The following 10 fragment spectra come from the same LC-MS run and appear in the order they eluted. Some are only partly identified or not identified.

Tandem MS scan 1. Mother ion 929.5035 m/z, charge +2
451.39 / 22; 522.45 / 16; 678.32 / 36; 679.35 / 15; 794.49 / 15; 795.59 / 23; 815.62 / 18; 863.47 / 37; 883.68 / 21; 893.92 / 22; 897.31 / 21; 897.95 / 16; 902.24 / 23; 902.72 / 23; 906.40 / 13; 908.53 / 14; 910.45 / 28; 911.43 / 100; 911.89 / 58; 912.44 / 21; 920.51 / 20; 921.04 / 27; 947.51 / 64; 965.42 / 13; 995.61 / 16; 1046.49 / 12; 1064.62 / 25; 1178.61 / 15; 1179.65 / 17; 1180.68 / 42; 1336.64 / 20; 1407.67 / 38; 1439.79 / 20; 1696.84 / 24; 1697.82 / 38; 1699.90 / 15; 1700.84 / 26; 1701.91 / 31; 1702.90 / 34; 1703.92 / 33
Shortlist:
1. [+304.2071]-NGSDNASIN[+0.9840]SAAK[+304.2071] 75%
2. something unlisted 25%
Assignments: 451.39 (y1) | 522.45 (y2) | 678.32 (b4) | 679.35 (b4 iso1) | 795.59 (y5) | 863.47 (b6) | 908.53 (y6) | 920.51 (precursor-H2O^2+) | 995.61 (y7) | 1046.49 (b8-NH3) | 1178.61 (b9) | 1180.68 (y9) | 1336.64 (b11) | 1407.67 (b12) | 1439.79 (y12)

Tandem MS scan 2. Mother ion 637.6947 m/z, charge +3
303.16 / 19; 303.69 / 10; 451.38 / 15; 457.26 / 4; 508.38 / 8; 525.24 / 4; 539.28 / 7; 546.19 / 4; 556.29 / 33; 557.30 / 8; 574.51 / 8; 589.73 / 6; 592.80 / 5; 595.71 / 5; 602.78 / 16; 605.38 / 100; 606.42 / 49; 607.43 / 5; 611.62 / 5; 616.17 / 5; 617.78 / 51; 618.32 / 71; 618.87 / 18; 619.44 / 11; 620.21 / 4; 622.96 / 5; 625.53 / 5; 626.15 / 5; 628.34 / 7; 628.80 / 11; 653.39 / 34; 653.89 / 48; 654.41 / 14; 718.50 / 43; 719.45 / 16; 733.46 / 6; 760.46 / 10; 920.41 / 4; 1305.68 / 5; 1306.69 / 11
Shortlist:
1. [+304.2071]-TVLAAC[+57.0215]EQGAPGK[+304.2071] isolated at M+1 99%
Molecular formula: C70[13C]14H142N18[15N]4O25S
Monoisotopic mass: 1909.0588 Da
Share of listed intensity explained: 47%
Organism: Streptomyces formicae
Assignments: 303.16 (y3^2+) | 451.38 (y1) | 508.38 (y2) | 525.24 (b7^2+) | 602.78 (y9-NH3^2+ or y9-H2O^2+) | 605.38 (y3) | 606.42 (y3 iso1) | 611.62 (y9^2+) | 617.78 (b9^2+) | 653.39 (b10^2+) | 733.46 (y5) | 760.46 (b5) | 920.41 (b6) | 1305.68 (b10)

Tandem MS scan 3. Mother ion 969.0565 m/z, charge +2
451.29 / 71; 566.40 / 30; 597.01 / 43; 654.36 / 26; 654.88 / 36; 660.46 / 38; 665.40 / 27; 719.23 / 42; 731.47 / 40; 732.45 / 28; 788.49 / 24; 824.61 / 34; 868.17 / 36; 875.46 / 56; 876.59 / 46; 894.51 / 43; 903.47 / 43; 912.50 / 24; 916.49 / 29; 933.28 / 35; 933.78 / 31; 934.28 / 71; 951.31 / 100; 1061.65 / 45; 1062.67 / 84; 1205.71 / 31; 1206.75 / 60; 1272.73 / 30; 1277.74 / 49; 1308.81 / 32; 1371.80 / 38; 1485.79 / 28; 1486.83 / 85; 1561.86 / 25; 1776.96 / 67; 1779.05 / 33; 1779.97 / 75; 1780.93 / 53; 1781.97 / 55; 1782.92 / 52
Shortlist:
1. [+304.2071]-ANGLAGSPAEVVDK[+304.2071] isolated at M+1 99%
Molecular formula: C72[13C]14H144N18[15N]4O27
Monoisotopic mass: 1935.0922 Da
Share of listed intensity explained: 22%
Assignments: 451.29 (y1) | 566.40 (y2) | 660.46 (b4) | 665.40 (y3) | 731.47 (b5) | 788.49 (b6) | 875.46 (b7) | 1061.65 (y7) | 1205.71 (y9) | 1485.79 (b13)

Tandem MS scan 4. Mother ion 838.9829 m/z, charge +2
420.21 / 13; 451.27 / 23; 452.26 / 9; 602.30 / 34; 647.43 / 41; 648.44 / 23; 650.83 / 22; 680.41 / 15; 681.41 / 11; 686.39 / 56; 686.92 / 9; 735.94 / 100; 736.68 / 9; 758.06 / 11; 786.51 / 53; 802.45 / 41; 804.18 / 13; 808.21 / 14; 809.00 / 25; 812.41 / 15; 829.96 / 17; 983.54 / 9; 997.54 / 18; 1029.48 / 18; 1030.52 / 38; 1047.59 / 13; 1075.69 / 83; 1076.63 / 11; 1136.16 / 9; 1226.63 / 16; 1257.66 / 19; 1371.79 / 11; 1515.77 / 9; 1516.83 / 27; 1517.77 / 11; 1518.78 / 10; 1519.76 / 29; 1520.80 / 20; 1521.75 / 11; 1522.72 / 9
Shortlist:
1. [+304.2071]-DFLYGEPVK[+304.2071] isolated at M+1 35%
2. something unlisted 65%
Assignments: 420.21 (b1) | 451.27 (y1) | 452.26 (y1 iso1) | 647.43 (y3) | 648.44 (y3 iso1) | 680.41 (b3) | 1029.48 (b6)

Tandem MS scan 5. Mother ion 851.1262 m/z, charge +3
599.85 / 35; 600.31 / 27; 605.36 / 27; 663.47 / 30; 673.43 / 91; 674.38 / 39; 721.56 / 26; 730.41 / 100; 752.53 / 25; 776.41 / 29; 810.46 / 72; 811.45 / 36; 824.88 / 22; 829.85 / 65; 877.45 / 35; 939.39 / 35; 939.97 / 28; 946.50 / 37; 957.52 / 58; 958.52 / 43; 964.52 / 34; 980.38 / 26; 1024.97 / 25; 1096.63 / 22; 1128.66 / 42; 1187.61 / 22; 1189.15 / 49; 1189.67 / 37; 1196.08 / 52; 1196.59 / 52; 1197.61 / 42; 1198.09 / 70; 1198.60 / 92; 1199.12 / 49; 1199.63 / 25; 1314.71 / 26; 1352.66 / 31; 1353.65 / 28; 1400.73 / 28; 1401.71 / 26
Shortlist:
1. [+304.2071]-GSLTITSWSDAGLFHGIQTVR isolated at M+1 90%
2. [+304.2071]-GSLTITSWSDAGLFHGIQ[+0.9840]TVR 10%
Molecular formula: C108[13C]7H181N29[15N]2O34
Monoisotopic mass: 2549.3563 Da
Share of listed intensity explained: 55%
Organism: Streptomyces formicae
Assignments (first sequence): 599.85 (y11^2+) | 663.47 (b4) | 673.43 (y6) | 674.38 (y6 iso1) | 730.41 (y20^3+) | 776.41 (b5) | 810.46 (y7) | 811.45 (y7 iso1) | 877.45 (b6) | 939.39 (b15^2+) | 946.50 (b7-H2O) | 957.52 (y8) | 958.52 (y8 iso1) | 964.52 (b7) | 1024.97 (b17^2+) | 1198.60 (y11) | 1352.66 (b10) | 1353.65 (b10 iso1) | 1400.73 (y13) | 1401.71 (y13 iso1)

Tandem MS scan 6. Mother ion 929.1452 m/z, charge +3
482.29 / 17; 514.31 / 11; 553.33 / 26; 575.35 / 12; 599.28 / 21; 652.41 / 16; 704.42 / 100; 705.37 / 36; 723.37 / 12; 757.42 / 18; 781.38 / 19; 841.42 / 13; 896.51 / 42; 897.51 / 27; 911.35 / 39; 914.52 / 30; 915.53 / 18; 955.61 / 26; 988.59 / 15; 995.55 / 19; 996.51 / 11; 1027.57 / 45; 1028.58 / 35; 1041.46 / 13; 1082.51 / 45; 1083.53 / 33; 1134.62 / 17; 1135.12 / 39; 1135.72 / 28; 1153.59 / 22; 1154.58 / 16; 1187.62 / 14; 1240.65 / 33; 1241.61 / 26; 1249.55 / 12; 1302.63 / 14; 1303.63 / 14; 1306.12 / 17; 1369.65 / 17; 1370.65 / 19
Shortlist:
1. [+304.2071]-AAGAEPLLC[+57.0215]DLESASVDEVAGHLR isolated at M+1 99%
Molecular formula: C112[13C]7H195N31[15N]2O41S
Monoisotopic mass: 2783.4084 Da
Share of listed intensity explained: 75%
Organism: Streptomyces formicae
Assignments: 482.29 (y4) | 514.31 (b8^2+) | 553.33 (y5) | 575.35 (b4) | 652.41 (y6) | 704.42 (b5) | 705.37 (b5 iso1) | 781.38 (y7) | 896.51 (y8) | 897.51 (y8 iso1) | 914.52 (b7) | 915.53 (b7 iso1) | 995.55 (y9) | 996.51 (y9 iso1) | 1027.57 (b8) | 1028.58 (b8 iso1) | 1041.46 (y19^2+) | 1082.51 (y10) | 1083.53 (y10 iso1) | 1153.59 (y11) | 1154.58 (y11 iso1) | 1187.62 (b9) | 1240.65 (y12) | 1241.61 (y12 iso1) | 1249.55 (b22^2+) | 1302.63 (b10) | 1303.63 (b10 iso1) | 1306.12 (b23^2+) | 1369.65 (y13)

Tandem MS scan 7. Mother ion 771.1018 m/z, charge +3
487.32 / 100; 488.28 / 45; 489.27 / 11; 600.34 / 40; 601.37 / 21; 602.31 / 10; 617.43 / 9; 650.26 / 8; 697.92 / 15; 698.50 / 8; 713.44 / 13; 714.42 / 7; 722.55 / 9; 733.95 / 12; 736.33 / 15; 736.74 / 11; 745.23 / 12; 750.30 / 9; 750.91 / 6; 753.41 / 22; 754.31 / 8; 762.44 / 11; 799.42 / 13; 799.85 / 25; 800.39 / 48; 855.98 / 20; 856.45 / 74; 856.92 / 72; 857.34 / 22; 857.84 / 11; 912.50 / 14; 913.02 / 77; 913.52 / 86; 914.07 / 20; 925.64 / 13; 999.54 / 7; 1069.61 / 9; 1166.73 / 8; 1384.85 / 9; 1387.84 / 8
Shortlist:
1. [+304.2071]-AGGPANLIAWQDVLLPQSR isolated at M+1 60%
2. something unlisted 40%
Assignments: 487.32 (y4) | 488.28 (y4 iso1) | 600.34 (y5) | 713.44 (y6) | 714.42 (y6 iso1) | 750.30 (b12^2+) | 799.85 (b13^2+) | 856.45 (b14^2+) | 912.50 (b15^2+) | 1069.61 (b9)

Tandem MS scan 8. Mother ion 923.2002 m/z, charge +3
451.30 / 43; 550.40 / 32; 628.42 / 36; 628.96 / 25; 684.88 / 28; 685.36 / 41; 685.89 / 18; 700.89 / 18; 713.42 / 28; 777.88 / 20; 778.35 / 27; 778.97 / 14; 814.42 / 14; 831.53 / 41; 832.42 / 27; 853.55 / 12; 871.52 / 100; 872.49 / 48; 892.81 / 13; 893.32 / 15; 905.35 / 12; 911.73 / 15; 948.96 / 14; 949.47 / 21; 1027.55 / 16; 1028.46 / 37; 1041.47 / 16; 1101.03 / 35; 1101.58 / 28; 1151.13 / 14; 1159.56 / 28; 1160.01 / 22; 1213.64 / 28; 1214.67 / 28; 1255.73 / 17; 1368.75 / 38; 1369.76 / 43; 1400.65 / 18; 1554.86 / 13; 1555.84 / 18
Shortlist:
1. [+304.2071]-TILQAPVDLLWN[+0.9840]GGIGTYVK[+304.2071] 95%
Molecular formula: C117[13C]14H209N25[15N]4O35
Monoisotopic mass: 2766.5817 Da
Share of listed intensity explained: 64%
Organism: Streptomyces formicae
Assignments: 451.30 (y1) | 550.40 (y2) | 628.42 (b9^2+) | 685.36 (b10^2+) | 713.42 (y3) | 778.35 (b11^2+) | 814.42 (y4) | 831.53 (b5) | 832.42 (b5 iso1) | 853.55 (y5-H2O) | 871.52 (y5) | 872.49 (y5 iso1) | 892.81 (b14^2+) | 949.47 (b15^2+) | 1027.55 (b7) | 1028.46 (b17^2+) | 1041.47 (y7) | 1159.56 (b19^2+) | 1213.64 (y9) | 1255.73 (b9) | 1368.75 (b10) | 1554.86 (b11)

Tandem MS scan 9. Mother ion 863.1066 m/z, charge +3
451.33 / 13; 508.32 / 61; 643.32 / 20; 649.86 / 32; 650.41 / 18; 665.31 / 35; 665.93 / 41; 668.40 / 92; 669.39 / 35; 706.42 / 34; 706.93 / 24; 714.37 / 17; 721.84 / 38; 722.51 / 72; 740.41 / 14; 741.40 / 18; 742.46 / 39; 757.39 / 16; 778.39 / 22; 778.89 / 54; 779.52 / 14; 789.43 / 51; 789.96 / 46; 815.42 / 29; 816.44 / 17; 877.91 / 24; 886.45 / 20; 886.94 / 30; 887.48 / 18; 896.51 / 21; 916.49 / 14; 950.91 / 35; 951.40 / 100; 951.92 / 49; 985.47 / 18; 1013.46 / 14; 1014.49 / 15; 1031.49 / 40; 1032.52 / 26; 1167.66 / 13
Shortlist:
1. [+304.2071]-AYAEQFADELIDTFC[+57.0215]GK[+304.2071] isolated at M+1 90%
Molecular formula: C104[13C]14H178N22[15N]4O36S
Monoisotopic mass: 2585.2969 Da
Share of listed intensity explained: 43%
Organism: Streptomyces formicae
Assignments: 451.33 (y1) | 508.32 (y2) | 650.41 (y3-H2O) | 665.31 (b9^2+) | 668.40 (y3) | 669.39 (y3 iso1) | 721.84 (b10^2+) | 778.89 (b11^2+) | 815.42 (y4) | 816.44 (y4 iso1) | 886.45 (b13^2+) | 916.49 (y5) | 950.91 (b14-H2O^2+) | 1013.46 (y6-H2O) | 1014.49 (b6) | 1031.49 (y6) | 1032.52 (y6 iso1)

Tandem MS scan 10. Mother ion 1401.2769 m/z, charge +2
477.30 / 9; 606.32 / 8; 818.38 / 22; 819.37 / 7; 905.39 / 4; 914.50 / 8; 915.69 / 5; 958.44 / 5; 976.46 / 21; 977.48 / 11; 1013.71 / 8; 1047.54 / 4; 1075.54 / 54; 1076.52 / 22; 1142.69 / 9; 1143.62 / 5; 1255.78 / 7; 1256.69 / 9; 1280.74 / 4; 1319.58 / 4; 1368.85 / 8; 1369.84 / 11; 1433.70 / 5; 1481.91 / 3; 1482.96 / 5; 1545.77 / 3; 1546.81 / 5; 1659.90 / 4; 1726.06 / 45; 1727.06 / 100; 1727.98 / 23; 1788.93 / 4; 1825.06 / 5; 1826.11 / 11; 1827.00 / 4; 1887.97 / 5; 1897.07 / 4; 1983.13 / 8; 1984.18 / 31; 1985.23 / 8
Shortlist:
1. [+304.2071]-GDEPDSAVPFLLLEVSQLLLAGGR isolated at M+1 99%
Molecular formula: C120[13C]7H207N29[15N]2O39
Monoisotopic mass: 2799.5343 Da
Share of listed intensity explained: 55%
Assignments: 477.30 (b2) | 606.32 (b3) | 818.38 (b5) | 819.37 (b5 iso1) | 905.39 (b6) | 914.50 (y9) | 915.69 (y9 iso1) | 958.44 (b7-H2O) | 976.46 (b7) | 977.48 (b7 iso1) | 1013.71 (y10) | 1047.54 (a8) | 1075.54 (b8) | 1076.52 (b8 iso1) | 1142.69 (y11) | 1143.62 (y11 iso1) | 1255.78 (y12) | 1319.58 (b10) | 1368.85 (y13) | 1481.91 (y14) | 1545.77 (b12) | 1726.06 (y16) | 1825.06 (y17) | 1983.13 (y19)

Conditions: The sample was obtained from Streptomyces formicae. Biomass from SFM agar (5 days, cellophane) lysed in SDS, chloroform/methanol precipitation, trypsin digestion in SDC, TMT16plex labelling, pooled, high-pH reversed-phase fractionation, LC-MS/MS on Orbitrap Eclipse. The sample: material: whole-cell biomass; medium: SFM agar; time: 5 days growth. The digest was prepared with trypsin. Spectra were recorded on Orbitrap Eclipse using CID fragmentation. Low-resolution MS/MS; allow 0.5 m/z on fragment masses.